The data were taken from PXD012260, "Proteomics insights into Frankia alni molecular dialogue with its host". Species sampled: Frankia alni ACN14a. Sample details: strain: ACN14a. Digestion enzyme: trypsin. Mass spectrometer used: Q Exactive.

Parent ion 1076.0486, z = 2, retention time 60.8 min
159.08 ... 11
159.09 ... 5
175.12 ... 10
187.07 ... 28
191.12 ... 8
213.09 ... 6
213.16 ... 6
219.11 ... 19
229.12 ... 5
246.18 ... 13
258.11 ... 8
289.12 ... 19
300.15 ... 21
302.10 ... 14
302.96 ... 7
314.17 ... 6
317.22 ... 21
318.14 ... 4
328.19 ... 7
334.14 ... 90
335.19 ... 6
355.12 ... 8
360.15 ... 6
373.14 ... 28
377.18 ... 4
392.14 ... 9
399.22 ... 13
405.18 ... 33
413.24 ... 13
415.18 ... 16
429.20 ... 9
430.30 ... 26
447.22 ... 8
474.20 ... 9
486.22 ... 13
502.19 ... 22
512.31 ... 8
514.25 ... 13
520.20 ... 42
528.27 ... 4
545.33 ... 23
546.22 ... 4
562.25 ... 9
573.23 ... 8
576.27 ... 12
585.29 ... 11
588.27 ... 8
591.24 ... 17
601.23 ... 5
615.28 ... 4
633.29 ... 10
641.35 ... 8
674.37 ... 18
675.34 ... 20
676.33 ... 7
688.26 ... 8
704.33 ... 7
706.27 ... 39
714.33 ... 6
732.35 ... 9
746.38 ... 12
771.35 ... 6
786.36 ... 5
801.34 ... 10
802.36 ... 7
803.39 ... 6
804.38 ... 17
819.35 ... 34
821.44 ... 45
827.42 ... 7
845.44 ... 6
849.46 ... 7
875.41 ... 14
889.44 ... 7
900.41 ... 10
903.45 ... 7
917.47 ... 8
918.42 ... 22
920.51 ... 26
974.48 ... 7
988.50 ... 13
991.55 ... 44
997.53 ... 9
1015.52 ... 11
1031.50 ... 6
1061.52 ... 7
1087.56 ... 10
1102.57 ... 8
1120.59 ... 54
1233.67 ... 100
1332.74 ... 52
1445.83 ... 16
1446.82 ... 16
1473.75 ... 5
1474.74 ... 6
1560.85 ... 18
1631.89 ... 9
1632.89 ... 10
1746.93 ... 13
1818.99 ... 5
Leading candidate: DAFADADLVIEAVFEDLAVK (confidence 0.99)
Mods: none; Formula: C98H151N21O33; Calculated mass: 2150.0783 Da; Mass error: +2.0 ppm; Share of listed intensity explained: 71%; Bonds covered: 17 of 19; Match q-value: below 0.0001; Source protein: Fatty acid oxidation complex alpha-subunit (FRAAL2096, Q0RNZ0); Organism: Frankia alni; Measured neutral mass: 2150.083 Da
Peak annotations:
246.18  y2
317.22  y3
430.30  y4
545.33  y5
674.37  y6
821.44  y7
920.51  y8
991.55  y9
1120.59  y10
1233.67  y11
1332.74  y12
1445.83  y13
1560.85  y14
1631.89  y15
1746.93  y16
187.07  b2
334.14  b3
405.18  b4
520.20  b5
591.24  b6
706.27  b7
819.35  b8
918.42  b9
1031.50  b10
1102.57  y10-H2O
502.19  b5-H2O
573.23  b6-H2O
688.26  b7-H2O
801.34  b8-H2O
900.41  b9-H2O
159.08  a2
377.18  a4
191.12  int AF-CO
213.16  int LV
219.11  int AF
229.12  int DL
258.11  int ADA
300.15  int ADL
302.10  int DAD
314.17  int IEA
328.19  int DLV
373.14  int ADAD
392.14  int FED
399.22  int ADLV
413.24  int VIEA
415.18  int DADL
429.20  int EDLA
447.22  int EAVF
1632.89  y15 13C